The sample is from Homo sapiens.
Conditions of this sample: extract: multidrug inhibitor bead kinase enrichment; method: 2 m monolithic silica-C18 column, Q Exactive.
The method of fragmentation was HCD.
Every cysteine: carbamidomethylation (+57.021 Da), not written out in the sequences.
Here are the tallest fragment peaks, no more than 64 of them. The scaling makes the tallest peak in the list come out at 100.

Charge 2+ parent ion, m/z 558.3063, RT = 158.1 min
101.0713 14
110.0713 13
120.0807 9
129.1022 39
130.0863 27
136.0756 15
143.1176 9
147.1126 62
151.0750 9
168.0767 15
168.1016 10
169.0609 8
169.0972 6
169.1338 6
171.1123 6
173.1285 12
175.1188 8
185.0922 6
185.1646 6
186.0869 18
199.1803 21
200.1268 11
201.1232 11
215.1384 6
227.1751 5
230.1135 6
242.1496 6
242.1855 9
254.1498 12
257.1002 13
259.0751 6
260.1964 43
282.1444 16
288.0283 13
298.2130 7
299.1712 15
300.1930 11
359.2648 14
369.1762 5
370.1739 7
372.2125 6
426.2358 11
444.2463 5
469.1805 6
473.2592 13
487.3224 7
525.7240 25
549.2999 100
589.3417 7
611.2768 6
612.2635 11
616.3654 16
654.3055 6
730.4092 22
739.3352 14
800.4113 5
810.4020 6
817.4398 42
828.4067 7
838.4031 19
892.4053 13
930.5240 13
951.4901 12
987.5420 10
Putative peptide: QGLSNEQVLK (confident)
Elemental formula: C47H82N14O17 | Calculated mass: 1114.5982 Da | Error: -0.2 ppm | Matched intensity: 65%
Matched peaks: 101.0713: a1, 129.1022: y1-H2O, 130.0863: y1-NH3, 143.1176: int. GL-CO, 147.1126: y1, 168.0767: b2-H2O, 169.0609: b2-NH3, 171.1123: int. GL, 173.1285: int. LS-CO, 186.0869: b2, 201.1232: int. LS, 242.1855: y2-H2O, 260.1964: y2, 282.1444: b3-NH3, 299.1712: b3, 359.2648: y3, 369.1762: b4-NH3, 487.3224: y4, 549.2999: parent-H2O^2, 611.2768: b6-H2O, 612.2635: b6-NH3, 616.3654: y5, 730.4092: y6, 739.3352: b7-H2O, 800.4113: y7-NH3, 817.4398: y7, 838.4031: b8-H2O, 930.5240: y8, 951.4901: b9-H2O, 987.5420: y9